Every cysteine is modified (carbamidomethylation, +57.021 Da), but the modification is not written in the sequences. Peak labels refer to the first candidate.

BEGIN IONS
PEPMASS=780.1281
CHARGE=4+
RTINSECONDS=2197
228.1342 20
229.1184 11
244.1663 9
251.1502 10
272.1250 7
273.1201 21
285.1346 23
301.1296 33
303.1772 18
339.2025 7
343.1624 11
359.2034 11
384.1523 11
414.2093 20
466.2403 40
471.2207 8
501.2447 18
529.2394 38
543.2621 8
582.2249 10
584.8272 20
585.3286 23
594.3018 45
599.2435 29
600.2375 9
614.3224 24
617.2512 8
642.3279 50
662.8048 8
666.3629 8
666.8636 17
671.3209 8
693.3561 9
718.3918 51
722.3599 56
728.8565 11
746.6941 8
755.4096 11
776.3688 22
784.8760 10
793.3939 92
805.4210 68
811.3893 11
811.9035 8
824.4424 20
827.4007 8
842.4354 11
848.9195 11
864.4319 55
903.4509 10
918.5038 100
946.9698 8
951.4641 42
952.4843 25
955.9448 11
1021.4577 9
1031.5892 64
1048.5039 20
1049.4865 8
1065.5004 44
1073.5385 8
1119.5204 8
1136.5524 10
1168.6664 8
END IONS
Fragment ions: 303.1772: y2 +QR, 466.2403: y3 +Y, 594.3018: y4 +Q, 722.3599: y5 +Q, 793.3939: y6 +A, 864.4319: y7 +A, 951.4641: y8 +S, 1065.5004: y9 +N, 1136.5524: y10 +A, 273.1201: b3 +QSG, 617.2512: b6 +QTD, 827.4007: b8 +PL, 671.3209: b12^2+, 784.8760: b14^2+ +VQ, 848.9195: b16^2+ +AG, 955.9448: b18^2+ +VD, 776.3688: y6-NH3, 1119.5204: y10-NH3, 384.1523: b4-NH3, 599.2435: b6-H2O, 600.2375: b6-NH3, 662.8048: b12-NH3^2+, 811.3893: b15-H2O^2+, 946.9698: b18-H2O^2+, 228.1342: internal VQ, 229.1184: internal EV, 272.1250: internal GVD, 339.2025: internal PLQ, 343.1624: internal AGVD
ID: QSGQTDPLQKEEVQAGVDAANSAAQQYQR [almost certain]
Share of listed intensity explained: 45% | Bond coverage: 16 of 28 | Measured neutral mass: 3116.483 Da

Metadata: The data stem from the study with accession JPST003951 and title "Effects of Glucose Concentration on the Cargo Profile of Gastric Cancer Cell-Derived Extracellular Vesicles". Species of origin: Mus musculus. Sample details: strain: GAN-KP gastric cancer cells; material: extracellular vesicles from conditioned medium. Digestion: trypsin. Acquisition was done on Q Exactive.